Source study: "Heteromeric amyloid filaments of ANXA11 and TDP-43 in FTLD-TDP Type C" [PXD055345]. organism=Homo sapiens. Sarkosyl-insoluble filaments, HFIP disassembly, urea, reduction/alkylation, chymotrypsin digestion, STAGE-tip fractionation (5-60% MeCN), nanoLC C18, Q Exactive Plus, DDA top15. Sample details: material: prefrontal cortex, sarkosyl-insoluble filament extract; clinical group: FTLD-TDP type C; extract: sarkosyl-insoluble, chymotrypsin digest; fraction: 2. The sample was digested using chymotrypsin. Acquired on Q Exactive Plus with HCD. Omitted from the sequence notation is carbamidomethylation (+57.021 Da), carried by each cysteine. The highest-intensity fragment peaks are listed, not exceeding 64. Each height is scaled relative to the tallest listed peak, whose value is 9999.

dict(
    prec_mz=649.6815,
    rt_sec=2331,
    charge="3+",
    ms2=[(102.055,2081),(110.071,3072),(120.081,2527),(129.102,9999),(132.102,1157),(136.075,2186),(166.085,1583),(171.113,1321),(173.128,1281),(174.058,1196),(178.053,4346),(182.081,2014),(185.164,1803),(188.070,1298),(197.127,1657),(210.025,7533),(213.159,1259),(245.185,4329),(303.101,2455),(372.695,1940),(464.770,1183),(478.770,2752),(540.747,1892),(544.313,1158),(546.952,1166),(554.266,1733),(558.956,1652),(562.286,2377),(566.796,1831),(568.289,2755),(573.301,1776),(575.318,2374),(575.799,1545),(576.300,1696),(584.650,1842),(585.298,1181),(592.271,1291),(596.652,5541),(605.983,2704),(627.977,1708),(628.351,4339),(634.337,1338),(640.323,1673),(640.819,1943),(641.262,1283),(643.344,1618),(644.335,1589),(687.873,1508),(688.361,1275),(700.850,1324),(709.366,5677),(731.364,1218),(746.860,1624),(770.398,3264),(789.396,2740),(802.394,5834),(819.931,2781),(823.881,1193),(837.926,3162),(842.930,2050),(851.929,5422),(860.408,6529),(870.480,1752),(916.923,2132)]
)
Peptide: TVRTDTGEPM[+15.9949]GRGTKVIL
Assignment confidence: 90%
Chemical formula: C81H143N25O28S
Precursor error: -1.5 ppm
Share of listed intensity explained: 24%
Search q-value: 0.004
Source protein: Heat shock protein HSP 90-alpha (HSP90AA1, P07900)
Position in protein: 171-188
Protein's organism: Homo sapiens
Measured neutral mass: 1946.023 Da
Assigned peaks:
* 860.41 = b8
* 802.39 = b15²⁺
* 851.93 = b16²⁺
* 628.35 = p-CH4SO³⁺
* 245.19 = y2
* 102.06 = imm(E)
* 842.93 = b16-H2O²⁺
* 573.30 = b5
* 687.87 = y13²⁺
* 173.13 = a2
* 731.36 = b7
* 544.31 = y10²⁺
* 132.10 = y1